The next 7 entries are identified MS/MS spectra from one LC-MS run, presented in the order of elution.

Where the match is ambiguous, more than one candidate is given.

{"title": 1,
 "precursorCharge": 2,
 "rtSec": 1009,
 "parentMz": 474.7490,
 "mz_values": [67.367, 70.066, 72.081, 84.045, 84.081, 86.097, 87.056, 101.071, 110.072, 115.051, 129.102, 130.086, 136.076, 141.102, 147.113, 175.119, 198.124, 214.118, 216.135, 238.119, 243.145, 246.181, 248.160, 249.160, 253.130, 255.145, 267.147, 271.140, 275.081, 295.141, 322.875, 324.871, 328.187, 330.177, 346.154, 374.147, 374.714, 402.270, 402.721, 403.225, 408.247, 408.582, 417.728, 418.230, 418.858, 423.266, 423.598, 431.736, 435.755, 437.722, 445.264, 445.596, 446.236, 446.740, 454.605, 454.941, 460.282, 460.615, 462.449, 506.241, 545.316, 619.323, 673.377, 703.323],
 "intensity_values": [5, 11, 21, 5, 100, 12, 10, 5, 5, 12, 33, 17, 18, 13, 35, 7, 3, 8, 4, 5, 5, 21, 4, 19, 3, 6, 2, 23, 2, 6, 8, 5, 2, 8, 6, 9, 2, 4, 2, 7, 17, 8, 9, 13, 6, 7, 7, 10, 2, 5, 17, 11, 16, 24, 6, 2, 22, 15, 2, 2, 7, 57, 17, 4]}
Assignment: SK[GG]GC[Carbamidomethyl]GVVK
Certainty: 95%
Modified residues: a diglycine remnant of ubiquitin on K2 and carbamidomethylation on C4; Molecular formula: C38H69N13O13S; Residues whose order the peaks leave open: S1-K2, G3-C4, G5-V6
Peak labels:
y1	147.113
y2	246.181
y4	402.270
y6	619.323
b2	330.177
b6	703.323
y1-H2O	129.102
y1-NH3	130.086
internal GC[Carbamidomethyl]G	275.081
internal GC[Carbamidomethyl]GV	374.147
imm(V)	72.081
imm(K-NH3)	84.081

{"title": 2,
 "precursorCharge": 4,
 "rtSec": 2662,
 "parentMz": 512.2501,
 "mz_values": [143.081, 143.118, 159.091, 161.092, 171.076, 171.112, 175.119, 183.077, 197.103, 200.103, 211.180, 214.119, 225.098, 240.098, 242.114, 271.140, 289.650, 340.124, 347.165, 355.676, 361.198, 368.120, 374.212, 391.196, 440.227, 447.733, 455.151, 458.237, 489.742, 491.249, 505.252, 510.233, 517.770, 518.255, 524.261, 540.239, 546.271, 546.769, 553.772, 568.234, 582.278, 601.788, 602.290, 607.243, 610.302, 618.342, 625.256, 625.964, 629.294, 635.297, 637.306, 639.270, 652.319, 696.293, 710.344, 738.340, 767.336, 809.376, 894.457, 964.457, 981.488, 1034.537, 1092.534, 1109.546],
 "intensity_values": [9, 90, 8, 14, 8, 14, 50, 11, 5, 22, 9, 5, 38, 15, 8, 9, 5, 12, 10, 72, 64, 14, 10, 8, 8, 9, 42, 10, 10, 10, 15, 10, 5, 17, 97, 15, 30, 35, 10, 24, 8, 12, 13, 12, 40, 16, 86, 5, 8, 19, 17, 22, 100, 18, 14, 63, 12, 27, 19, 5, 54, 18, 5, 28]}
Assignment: GISHDDIAQQSK[GG]QYWR
Certainty: 99%
Modified residues: a diglycine remnant of ubiquitin on K12; Molecular formula: C88H132N28O29; Residues whose order the peaks leave open: G1-I2, S3-D5
Peak labels:
y1	175.119
y2	361.198
y3	524.261
y4	652.319
y5	894.457
y5^2	447.733
y6	981.488
y6^2	491.249
y7	1109.546
y14^3	625.964
b2	171.112
b5	510.233
b6	625.256
b7	738.340
b8	809.376
y4-NH3	635.297
y6-NH3	964.457
y7-H2O^2	546.271
y7-NH3^2	546.769
y8-H2O^2	610.302
b6-H2O	607.243
a2	143.118
a7	710.344
internal SH-CO	197.103
internal AQ	200.103
internal SH	225.098
internal SHD	340.124
internal HDD	368.120
internal QSK[GG]-H2O	440.227
internal SHDD	455.151
internal QSK[GG]	458.237
imm(W)	159.091

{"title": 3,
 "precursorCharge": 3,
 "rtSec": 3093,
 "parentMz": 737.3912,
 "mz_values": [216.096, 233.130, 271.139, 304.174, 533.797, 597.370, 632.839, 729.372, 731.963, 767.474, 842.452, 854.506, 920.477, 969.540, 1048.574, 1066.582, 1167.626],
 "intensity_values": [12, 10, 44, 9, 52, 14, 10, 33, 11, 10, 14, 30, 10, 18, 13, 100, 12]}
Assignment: IK[GG]NMQLSNTPDSGISLLHK
Certainty: 90%
Modified residues: a diglycine remnant of ubiquitin on K2; Molecular formula: C94H160N28O31S; Residues whose order the peaks leave open: I1-Q5, S7-N8, G13-I14, S15-K19
Peak labels:
y5	597.370
y7	767.474
y8	854.506
y9	969.540
y10	1066.582
y10^2	533.797
y11	1167.626
b5	729.372
b6	842.452
y10-H2O	1048.574
internal NT	216.096

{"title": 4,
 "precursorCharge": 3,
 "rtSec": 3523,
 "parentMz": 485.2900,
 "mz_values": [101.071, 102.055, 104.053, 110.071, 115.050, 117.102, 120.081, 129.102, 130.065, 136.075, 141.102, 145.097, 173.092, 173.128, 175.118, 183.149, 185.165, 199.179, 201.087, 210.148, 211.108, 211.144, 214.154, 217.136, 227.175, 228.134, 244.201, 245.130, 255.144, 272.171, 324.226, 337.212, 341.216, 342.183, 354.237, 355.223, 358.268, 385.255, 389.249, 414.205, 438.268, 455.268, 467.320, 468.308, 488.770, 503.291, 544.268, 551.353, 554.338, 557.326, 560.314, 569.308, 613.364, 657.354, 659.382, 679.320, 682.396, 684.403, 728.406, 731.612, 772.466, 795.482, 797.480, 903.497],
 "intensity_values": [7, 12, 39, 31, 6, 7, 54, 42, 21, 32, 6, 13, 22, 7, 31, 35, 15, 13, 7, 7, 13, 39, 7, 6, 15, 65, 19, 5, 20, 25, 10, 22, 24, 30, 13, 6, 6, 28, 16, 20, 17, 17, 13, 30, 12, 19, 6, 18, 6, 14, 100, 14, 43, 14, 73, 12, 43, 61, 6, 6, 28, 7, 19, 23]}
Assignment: VQIPIMLVGNK[GG]K
Certainty: 98%
Modified residues: a diglycine remnant of ubiquitin on K11; Molecular formula: C65H116N18O17S; Residues whose order the peaks leave open: V1-Q2, K11-K12
Peak labels:
y2	389.249
y3	503.291
y4	560.314
y5	659.382
y6	772.466
y7	903.497
y9^2	557.326
b2	228.134
b3	341.216
b4	438.268
b5	551.353
b6	682.396
b7	795.482
y1-H2O	129.102
b2-NH3	211.108
internal IPI	324.226
internal PIM	342.183
internal GNK[GG]	414.205
internal IPIM	455.268
internal PIMLV	554.338
imm(Q)	101.071
imm(M)	104.053

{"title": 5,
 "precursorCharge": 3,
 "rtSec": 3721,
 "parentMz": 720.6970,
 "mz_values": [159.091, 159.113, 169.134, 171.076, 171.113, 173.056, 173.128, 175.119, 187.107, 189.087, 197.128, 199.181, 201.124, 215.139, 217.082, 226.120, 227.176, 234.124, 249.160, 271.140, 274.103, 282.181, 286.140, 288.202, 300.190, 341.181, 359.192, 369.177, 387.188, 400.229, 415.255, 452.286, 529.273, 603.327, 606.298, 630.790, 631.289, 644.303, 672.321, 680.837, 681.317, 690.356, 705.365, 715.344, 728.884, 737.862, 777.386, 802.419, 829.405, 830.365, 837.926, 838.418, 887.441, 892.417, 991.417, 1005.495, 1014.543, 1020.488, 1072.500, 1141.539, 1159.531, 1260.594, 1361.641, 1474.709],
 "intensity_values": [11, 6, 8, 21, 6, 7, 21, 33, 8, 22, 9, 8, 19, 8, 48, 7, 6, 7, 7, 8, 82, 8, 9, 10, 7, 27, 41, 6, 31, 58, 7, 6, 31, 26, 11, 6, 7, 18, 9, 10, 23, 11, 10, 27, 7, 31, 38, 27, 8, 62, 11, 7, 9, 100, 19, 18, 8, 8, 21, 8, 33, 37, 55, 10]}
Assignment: TDGLVSLLTTSK[GG]DADEPQR
Certainty: 99%
Modified residues: a diglycine remnant of ubiquitin on K12; Molecular formula: C89H150N26O36; Residues whose order the peaks leave open: T1-D2, S6-L7, P17-Q18
Peak labels:
y1	175.119
y3	400.229
y4	529.273
y5	644.303
y6	715.344
y7	830.365
y8	1072.500
y9	1159.531
y10	1260.594
y10^2	630.790
y11	1361.641
y11^2	681.317
y12	1474.709
y12^2	737.862
y14^2	837.926
y15^2	887.441
b2	217.082
b3	274.103
b4	387.188
y11-H2O^2	672.321
y14-NH3^2	829.405
b4-H2O	369.177
a2	189.087
a4	359.192
internal VS-CO	159.113
internal GL	171.113
internal DG	173.056
internal SL-CO	173.128
internal VS	187.107
internal LT-H2O	197.128
internal LL-CO	199.181
internal SL	201.124
internal LT	215.139
internal PQ	226.120
internal LL	227.176
internal LVS-H2O	282.181
internal DGL	286.140
internal LVS	300.190
internal SLLT	415.255
y10^2+i	631.289

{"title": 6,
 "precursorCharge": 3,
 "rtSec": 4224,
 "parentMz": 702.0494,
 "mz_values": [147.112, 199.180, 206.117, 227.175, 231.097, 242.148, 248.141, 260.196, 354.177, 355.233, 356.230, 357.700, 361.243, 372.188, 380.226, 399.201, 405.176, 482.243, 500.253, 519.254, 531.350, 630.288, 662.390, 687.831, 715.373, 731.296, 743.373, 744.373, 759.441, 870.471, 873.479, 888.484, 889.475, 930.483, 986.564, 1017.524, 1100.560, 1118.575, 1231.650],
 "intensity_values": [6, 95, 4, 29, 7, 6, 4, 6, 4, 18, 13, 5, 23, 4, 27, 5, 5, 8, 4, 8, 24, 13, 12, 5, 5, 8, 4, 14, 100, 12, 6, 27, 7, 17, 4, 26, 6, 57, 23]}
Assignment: LIQFEK[GG]ITEEPMGITLK
Certainty: 99%
Modified residues: a diglycine remnant of ubiquitin on K6; Molecular formula: C95H158N22O29S; Residues whose order the peaks leave open: F4-K6, G13-I14
Peak labels:
y1	147.112
y2	260.196
y3	361.243
y5	531.350
y6	662.390
y7	759.441
y7^2	380.226
y8	888.484
y9	1017.524
y10	1118.575
y11	1231.650
b2	227.175
b3	355.233
b6	873.479
b7	986.564
y8-H2O	870.471
y10-H2O	1100.560
y15-H2O^2	930.483
a2	199.180
internal TE	231.097
internal IQ	242.148
internal EK[GG]-H2O	354.177
internal K[GG]I	356.230
internal EK[GG]	372.188
internal QFE	405.176
internal PMGIT	500.253
internal FEK[GG]	519.254

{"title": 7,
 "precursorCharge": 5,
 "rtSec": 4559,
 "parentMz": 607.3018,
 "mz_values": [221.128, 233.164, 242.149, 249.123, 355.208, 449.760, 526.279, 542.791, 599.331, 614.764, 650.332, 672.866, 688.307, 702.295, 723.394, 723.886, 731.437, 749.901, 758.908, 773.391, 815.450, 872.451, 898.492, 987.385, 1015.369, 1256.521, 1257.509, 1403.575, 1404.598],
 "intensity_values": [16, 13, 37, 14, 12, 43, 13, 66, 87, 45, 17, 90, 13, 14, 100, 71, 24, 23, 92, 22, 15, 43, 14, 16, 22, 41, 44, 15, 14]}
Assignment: LQEGYDHSYYFIATFIADHIRHHAK
Certainty: 90%
Modified residues: none; Molecular formula: C141H198N38O38; Residues whose order the peaks leave open: L1-Q2, E3-Y10, A17-D18, H19-H22, H23-K25
Peak labels:
y3	355.208
y7^2	449.760
y9^2	542.791
y10^2	599.331
y11^2	672.866
y12^2	723.394
y13^2	758.908
y14^2	815.450
b2	242.149
b10	1256.521
b11	1403.575
b11^2	702.295
y13-H2O^2	749.901
internal TF-CO	221.128
internal TF	249.123

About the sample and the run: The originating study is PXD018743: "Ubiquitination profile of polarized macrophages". Origin (species): Mus musculus. Experimental condition: material: macrophages; treatment: lipopolysaccharide; extract: K-ε-GG ubiquitin remnant peptide enrichment. Protease used: trypsin. Acquired on Q Exactive with HCD.